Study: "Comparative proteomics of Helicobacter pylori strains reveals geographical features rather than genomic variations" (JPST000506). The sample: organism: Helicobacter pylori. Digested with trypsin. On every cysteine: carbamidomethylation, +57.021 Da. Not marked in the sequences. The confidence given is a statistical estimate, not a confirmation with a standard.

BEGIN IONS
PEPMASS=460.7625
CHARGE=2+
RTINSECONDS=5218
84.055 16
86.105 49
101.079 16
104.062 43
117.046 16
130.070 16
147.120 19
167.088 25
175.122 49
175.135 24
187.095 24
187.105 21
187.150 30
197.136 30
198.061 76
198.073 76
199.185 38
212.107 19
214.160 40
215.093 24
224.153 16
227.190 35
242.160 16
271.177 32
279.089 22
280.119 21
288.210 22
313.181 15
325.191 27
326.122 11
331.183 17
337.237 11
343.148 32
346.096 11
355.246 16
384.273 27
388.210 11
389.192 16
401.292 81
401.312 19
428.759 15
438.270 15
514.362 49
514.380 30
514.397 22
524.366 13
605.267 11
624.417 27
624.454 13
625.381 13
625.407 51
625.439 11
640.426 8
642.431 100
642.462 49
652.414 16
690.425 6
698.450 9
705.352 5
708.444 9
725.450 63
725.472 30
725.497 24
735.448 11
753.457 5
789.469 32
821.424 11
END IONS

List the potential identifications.
MM(ox)QILIR (confidence 90%) / M(ox)MQILIR (confidence 10%)
The peaks do not settle the modification site.

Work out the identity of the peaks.
- y(1), 175.122
- y(2)-NH3, 271.177
- b(2), 279.089
- y(2), 288.210
- b(3)-CH4SO, 343.148
- internal M(ox)QI, 389.192
- y(3), 401.292
- precursor-CH4SO^2, 428.759
- y(4), 514.380
- y(5)-NH3, 625.407
- y(5), 642.431
- y(6)-CH4SO, 725.472
- y(6), 789.469

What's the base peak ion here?
m/z 642.431 is identified as y(5), representing the last 5 residues (QILIR), charge 1+.

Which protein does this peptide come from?
Chaperone protein ClpB (clpB, P71404, Helicobacter pylori), residues 188 to 194.

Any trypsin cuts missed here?
No.

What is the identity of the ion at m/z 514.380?
The ion at m/z 514.380 is y(4), corresponding to the last 4 residues (ILIR), charge 1+.